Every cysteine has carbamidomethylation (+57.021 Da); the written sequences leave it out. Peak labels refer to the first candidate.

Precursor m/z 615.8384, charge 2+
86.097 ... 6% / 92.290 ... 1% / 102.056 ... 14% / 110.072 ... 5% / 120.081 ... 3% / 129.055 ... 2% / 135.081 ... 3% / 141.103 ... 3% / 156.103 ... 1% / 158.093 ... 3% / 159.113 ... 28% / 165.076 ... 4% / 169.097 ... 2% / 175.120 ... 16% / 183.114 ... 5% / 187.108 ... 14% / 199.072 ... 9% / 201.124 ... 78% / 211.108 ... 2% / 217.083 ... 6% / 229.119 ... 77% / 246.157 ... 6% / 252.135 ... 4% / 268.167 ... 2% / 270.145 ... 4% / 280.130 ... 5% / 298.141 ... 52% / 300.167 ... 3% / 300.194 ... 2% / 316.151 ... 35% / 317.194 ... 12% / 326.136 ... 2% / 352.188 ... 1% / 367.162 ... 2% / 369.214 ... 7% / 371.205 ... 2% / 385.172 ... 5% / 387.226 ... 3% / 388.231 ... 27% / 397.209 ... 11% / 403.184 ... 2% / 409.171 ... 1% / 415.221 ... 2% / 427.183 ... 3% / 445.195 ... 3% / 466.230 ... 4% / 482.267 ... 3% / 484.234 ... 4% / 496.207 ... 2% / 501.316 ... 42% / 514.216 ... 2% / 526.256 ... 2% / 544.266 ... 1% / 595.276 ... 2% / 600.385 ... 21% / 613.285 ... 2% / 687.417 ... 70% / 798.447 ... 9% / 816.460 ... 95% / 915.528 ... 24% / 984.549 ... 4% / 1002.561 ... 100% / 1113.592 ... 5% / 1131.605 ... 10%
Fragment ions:
| m/z | ion |
|---|---|
| 86.097 | immonium L/I |
| 102.056 | immonium E |
| 158.093 | y1-NH3 |
| 159.113 | internal-SV-CO |
| 169.097 | internal-SV-H2O |
| 175.120 | y1 |
| 187.108 | internal-SV |
| 199.072 | internal-ES-H2O |
| 201.124 | a2 |
| 211.108 | b2-H2O |
| 217.083 | internal-ES |
| 229.119 | b2 |
| 246.157 | y2 |
| 298.141 | b3-H2O |
| 300.167 | y3-NH3 |
| 300.194 | internal-SVL |
| 316.151 | b3 |
| 317.194 | y3 |
| 371.205 | y4-NH3 |
| 387.226 | a4 |
| 388.231 | y4 |
| 397.209 | b4-H2O |
| 403.184 | internal-SVES |
| 415.221 | b4 |
| 445.195 | internal-ESVE |
| 501.316 | y5 |
| 526.256 | b5-H2O |
| 544.266 | b5 |
| 600.385 | y6 |
| 613.285 | b6-H2O |
| 687.417 | y7 |
| 798.447 | y8-H2O |
| 816.460 | y8 |
| 915.528 | y9 |
| 984.549 | y10-H2O |
| 1002.561 | y10 |
| 1113.592 | y11-H2O |
| 1131.605 | y11 |
Candidate peptides: {"VESVESVLAAAR": "high, 99%"}
Theoretical neutral mass: 1229.6616 Da | Mass error: +0.6 ppm | Protein match: biotin synthase (FUG_LOCUS431632, A0A4E9EF55) | Protein's organism: Gibberella zeae | Order not fixed by the main ion series: none

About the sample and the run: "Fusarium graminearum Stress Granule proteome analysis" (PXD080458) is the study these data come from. Taxon: Fusarium graminearum. Sample conditions: extract: stress granule-enriched fraction. Protein digestion was performed with trypsin. Mass spectrometer used: Q Exactive.